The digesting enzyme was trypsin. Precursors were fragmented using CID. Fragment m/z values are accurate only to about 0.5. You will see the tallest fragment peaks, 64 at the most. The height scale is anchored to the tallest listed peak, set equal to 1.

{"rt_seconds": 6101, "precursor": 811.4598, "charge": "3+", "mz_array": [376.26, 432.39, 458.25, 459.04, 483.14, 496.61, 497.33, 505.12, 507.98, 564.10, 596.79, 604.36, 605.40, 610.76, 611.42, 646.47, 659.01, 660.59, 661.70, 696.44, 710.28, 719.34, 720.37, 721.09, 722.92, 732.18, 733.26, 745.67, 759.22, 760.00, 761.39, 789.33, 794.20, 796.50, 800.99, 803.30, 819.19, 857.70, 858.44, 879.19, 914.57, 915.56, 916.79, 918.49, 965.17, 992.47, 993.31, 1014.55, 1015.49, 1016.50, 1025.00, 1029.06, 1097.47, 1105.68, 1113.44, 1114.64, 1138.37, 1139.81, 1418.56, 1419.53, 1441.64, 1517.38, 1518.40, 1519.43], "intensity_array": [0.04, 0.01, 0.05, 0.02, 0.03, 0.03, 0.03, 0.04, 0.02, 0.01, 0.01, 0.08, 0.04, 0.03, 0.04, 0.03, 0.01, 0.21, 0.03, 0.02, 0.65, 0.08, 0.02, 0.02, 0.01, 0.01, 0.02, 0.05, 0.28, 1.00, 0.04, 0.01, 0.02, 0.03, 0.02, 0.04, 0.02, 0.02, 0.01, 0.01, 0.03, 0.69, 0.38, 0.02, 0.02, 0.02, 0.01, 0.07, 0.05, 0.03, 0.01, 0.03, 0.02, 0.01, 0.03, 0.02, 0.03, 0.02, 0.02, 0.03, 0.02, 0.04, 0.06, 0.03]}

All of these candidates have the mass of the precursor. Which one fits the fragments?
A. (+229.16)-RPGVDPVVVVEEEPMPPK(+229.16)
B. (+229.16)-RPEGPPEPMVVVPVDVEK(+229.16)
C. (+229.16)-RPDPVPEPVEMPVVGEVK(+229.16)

B; (+229.16)-RPEGPPEPMVVVPVDVEK(+229.16).

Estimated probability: 99%
Fragment annotation: 376.26 = y1; 505.12 = y2; 604.36 = y3; 719.34 = y4; 915.56 = y6; 458.25 = y6²⁺; 1014.55 = y7; 507.98 = y7²⁺; 1113.44 = y8; 483.14 = b2; 496.61 = b7²⁺; 610.76 = b9²⁺; 660.59 = b10²⁺; 1418.56 = b11; 710.28 = b11²⁺; 759.22 = b12²⁺; 857.70 = b14²⁺; 1029.06 = b17²⁺; 605.40 = y3 13C; 720.37 = y4 13C; 1015.49 = y7 13C; 1114.64 = y8 13C